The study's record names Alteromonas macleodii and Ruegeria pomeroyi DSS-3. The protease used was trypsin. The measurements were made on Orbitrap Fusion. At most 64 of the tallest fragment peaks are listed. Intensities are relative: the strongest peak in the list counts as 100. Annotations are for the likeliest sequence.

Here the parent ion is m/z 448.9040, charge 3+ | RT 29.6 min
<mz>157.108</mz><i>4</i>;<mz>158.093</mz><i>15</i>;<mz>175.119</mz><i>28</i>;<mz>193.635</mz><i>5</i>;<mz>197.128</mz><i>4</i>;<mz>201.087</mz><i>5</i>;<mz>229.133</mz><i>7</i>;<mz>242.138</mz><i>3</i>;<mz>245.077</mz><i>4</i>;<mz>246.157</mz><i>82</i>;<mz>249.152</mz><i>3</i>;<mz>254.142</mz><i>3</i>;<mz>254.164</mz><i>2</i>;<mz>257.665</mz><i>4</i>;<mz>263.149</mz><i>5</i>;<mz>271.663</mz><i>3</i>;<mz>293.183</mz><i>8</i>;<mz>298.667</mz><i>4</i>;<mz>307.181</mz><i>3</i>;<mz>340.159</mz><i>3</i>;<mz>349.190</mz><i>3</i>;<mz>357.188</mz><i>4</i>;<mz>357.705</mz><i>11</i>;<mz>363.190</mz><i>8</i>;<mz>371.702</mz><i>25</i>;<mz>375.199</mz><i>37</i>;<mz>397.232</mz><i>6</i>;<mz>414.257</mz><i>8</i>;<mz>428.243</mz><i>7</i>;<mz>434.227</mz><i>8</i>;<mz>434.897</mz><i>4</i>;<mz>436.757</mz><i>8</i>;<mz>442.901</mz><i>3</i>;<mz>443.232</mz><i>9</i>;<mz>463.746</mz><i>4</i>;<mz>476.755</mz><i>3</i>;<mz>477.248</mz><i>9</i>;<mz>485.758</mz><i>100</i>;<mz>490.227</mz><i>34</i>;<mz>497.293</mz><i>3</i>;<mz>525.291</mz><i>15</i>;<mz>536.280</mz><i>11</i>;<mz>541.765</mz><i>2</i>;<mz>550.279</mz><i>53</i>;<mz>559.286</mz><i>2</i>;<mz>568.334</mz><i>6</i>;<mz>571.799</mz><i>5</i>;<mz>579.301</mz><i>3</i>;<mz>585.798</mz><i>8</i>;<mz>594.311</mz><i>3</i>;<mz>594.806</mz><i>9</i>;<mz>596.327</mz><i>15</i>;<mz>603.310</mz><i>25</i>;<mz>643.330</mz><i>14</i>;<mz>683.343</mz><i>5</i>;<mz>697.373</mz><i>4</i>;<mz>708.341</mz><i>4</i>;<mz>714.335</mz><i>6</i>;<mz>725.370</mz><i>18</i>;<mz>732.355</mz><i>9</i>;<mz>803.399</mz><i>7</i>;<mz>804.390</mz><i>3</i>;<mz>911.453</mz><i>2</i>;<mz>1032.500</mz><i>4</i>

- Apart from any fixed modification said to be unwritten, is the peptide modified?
  The answer is no.

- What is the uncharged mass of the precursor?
  Take the m/z, subtract 1.00728, multiply what remains by 3, and you get 1343.690 Da.

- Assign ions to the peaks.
  175.12	y1
246.16	y2
375.20	y3
490.23	y4
603.31	y5
732.36	y6
1032.50	y9
594.81	y10++
157.11	b2++
414.26	b3
271.66	b4++
307.18	b5++
371.70	b6++
428.24	b7++
485.76	b8++
550.28	b9++
585.80	b10++
158.09	y1-NH3
229.13	y2-NH3
357.19	y3-H2O
397.23	b3-NH3
525.29	b4-NH3
263.15	b4-NH3++
596.33	b5-NH3
298.67	b5-NH3++
725.37	b6-NH3
363.19	b6-NH3++
476.76	b8-H2O++
477.25	b8-NH3++
541.77	b9-NH3++
442.90	p-H2O+++
443.23	p-NH3+++
201.09	internal AE
245.08	internal DE

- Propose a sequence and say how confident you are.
  RRTQAEIDEAR
Assignment confidence: firm

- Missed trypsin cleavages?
  2 left uncut: after R1 and R2.

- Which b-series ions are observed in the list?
  b2, b3, b4, b5, b6, b7, b8, b9 and b10.

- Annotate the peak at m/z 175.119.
  Peak m/z 175.119 -> y1: the last residue (R), charge 1+.